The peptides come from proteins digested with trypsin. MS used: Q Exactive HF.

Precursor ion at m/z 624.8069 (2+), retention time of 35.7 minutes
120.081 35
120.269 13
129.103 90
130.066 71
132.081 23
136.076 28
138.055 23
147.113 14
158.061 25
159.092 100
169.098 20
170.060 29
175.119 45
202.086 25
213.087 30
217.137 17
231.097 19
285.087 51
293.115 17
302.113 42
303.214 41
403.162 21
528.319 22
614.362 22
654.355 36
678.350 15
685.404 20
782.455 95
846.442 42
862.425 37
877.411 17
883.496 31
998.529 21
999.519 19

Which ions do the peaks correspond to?
129.103: y1-H2O, 147.113: y1, 159.092: immonium W, 302.113: b2, 303.214: y2, 403.162: b3, 614.362: y5-CH4SO, 678.350: y5, 782.455: y7-CH4SO, 846.442: y7, 883.496: y8-CH4SO, 998.529: y9-CH4SO

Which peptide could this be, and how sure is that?
WDTPAM[+15.9949]IDRK
Probability: 0.99

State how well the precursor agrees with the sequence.
A theoretical m/z of 624.8057 puts the error at +1.9 ppm.

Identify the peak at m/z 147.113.
The ion at m/z 147.113 is y1, corresponding to the last residue (K), charge 1+.